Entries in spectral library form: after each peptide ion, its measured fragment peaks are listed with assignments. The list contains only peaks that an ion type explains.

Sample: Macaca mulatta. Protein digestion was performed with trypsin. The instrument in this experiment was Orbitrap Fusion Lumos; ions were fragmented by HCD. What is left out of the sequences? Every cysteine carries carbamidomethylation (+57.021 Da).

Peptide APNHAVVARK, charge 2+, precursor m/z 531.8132
141.102 | 40 <a2>;
390.749 | 83 <y7^2>;
420.201 | 50 <b4>;
491.239 | 42 <b5>;
496.295 | 100 <y9^2>;
572.389 | 52 <y5>;
643.430 | 98 <y6>;
894.528 | 45 <y8>
Assignment confidence: almost certain, 99%

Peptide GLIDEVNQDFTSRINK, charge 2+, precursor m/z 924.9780
171.113 | 14 <b2>;
229.119 | 22 <int(ID)>;
245.076 | 17 <int(DE)>;
284.198 | 16 <b3>;
399.230 | 12 <b4>;
718.429 | 20 <y6>;
839.916 | 14 <y14^2>;
865.495 | 29 <y7>;
916.472 | 18 <precursor-NH3^2>;
963.497 | 17 <y8-NH3>;
980.518 | 35 <y8>;
1108.562 | 26 <y9>;
1205.612 | 15 <y10-NH3>;
1222.617 | 100 <y10>;
1321.689 | 31 <y11>;
1565.753 | 33 <y13>
Assignment confidence: almost certain, 99%